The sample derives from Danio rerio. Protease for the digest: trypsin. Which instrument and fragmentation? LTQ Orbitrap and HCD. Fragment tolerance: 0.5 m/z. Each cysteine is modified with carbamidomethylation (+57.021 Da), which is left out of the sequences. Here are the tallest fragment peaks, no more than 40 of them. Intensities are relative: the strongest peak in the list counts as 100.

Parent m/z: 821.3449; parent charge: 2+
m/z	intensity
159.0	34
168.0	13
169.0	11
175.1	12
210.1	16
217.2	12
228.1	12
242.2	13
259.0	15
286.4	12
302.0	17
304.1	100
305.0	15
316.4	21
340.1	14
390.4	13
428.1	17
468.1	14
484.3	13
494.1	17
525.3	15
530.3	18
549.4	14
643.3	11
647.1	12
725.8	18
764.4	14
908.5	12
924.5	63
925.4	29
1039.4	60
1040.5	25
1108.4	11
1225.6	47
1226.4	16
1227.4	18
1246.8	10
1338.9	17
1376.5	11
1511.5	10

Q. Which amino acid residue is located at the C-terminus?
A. R, arginine.

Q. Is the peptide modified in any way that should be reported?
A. Negative.

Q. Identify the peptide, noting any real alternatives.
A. DGMIWDCTCIGSAR (prob. 99%)

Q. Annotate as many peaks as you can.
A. 304.1 -> b3, 924.5 -> y8, 1039.4 -> y9, 1225.6 -> y10, 159.0 -> Imm-W, 925.4 -> y8+i, 1040.5 -> y9+i, 1226.4 -> y10+i, 764.4 -> y7, 390.4 -> y4, 175.1 -> y1, 228.1 -> y2-H2O